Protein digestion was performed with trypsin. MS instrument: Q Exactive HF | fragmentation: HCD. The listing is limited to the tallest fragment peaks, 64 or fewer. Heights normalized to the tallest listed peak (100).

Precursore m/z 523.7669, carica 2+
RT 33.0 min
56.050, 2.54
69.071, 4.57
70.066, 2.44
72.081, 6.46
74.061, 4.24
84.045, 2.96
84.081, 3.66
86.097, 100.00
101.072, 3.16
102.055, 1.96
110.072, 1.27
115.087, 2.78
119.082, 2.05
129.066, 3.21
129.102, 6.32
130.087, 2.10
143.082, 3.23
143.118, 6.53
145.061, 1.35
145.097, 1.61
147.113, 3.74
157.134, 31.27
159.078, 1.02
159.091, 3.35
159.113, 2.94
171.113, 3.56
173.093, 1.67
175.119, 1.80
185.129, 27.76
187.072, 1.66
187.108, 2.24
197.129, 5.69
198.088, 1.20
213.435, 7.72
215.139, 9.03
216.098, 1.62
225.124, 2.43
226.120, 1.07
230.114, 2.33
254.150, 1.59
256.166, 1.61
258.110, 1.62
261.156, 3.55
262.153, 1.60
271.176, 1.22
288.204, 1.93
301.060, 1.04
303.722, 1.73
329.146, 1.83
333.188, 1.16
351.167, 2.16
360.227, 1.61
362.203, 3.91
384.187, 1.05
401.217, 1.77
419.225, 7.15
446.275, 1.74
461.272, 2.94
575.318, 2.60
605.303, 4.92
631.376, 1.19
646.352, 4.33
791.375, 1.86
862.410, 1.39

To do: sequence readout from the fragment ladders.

At charge 2+, a precursor m/z of 523.7669 gives a neutral mass of 1045.519 Da.

Reading the y ions from the C-terminus, with water plus a proton (19.018) as the start:
y1 147.113: +128.095 = K
y2 261.156: +114.043 = N
y3 362.203: +101.047 = T
y4 419.225: +57.022 = G
y5 605.303: +186.078 = W
y 791.375: +186.072 = maybe W, or A + D, or E + G; order not shown
y 862.410: +71.035 = A
From: last y ion; to: whole peptide (MH+); difference: 184.12 = maybe A + L/I; order not shown

b series | from N-terminus | start H+ (1.007):
b2 185.129: +184.122 = maybe A + L/I; order not shown
b3 256.166: +71.037 = A

Reading, N- to C-terminus: {184.122}A{186.072}WGTNK (unresolved stretches are given as masses).

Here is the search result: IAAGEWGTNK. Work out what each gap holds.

IA weighs 184.121, for the gap of 184.122.
GE weighs 186.064, for the gap of 186.072.
The peptide's calculated mass is 1045.519 Da.

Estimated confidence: near certain, 99%
Peak annotations: immonium T 74.061, immonium E-H2O 84.045, immonium K-NH3 84.081, immonium L/I 86.097, int. AG-CO 101.072, immonium E 102.055, int. AA-CO 115.087, int. AG 129.066, y1-H2O 129.102, y1-NH3 130.087, int. AA 143.082, y1 147.113, a2 157.134, int. GT 159.078, immonium W 159.091, b2 185.129, int. GE 187.072, int. TN-H2O 198.088, int. TN 216.098, b3 256.166, int. AGE 258.110, y2 261.156, int. AAGE 329.146, y3 362.203, y4-H2O 401.217, y4 419.225, y5 605.303, y7 791.375, y8 862.410